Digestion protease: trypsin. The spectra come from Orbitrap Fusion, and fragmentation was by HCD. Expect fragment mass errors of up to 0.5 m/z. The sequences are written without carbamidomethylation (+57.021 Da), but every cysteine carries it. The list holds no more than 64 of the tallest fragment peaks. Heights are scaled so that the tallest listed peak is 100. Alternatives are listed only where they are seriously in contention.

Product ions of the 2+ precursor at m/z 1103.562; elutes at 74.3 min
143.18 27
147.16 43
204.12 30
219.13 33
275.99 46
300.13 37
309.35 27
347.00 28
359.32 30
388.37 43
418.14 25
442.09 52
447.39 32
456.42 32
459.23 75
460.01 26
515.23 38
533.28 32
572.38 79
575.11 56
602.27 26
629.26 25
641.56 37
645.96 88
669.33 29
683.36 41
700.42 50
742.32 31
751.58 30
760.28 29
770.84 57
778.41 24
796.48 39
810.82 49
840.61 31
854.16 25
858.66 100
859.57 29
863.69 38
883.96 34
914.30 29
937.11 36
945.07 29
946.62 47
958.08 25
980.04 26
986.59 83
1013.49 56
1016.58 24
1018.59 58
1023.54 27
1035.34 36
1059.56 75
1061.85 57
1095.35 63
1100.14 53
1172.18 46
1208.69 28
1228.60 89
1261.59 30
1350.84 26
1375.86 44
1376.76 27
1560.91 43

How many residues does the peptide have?
The peptide is 20 residues long.

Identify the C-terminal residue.
Lysine, symbol K.

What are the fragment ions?
147.16 [y1 +K], 388.37 [y3 +LQ], 459.23 [y4 +A], 572.38 [y5 +I], 700.42 [y6 +Q], 858.66 [y8 +SA], 986.59 [y9 +Q], 1228.60 [y11 +EI], 1375.86 [y12 +F], 1560.91 [y14 +NA], 300.13 [b3 +LDA], 447.39 [b4 +M(+15.99)], 575.11 [b5 +Q], 760.28 [b7 +AN], 945.07 [y17-H2O²⁺], 629.26 [b6-NH3], 742.32 [b7-H2O], 859.57 [y8 iso1], 1376.76 [y12 iso1]

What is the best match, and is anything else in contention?
LDAM(+15.99)QANAFEIQSAQIALQK - 99%

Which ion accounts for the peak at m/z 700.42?
That peak, m/z 700.42, is y6: the last 6 residues (QIALQK), charge 1+.

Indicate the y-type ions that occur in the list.
y1, y3, y4, y5, y6, y8, y9, y11, y12 and y14.

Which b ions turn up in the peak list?
b3, b4, b5 and b7.

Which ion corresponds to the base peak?
Ion y8 is the peak at m/z 858.66: the last 8 residues (SAQIALQK), charge 1+.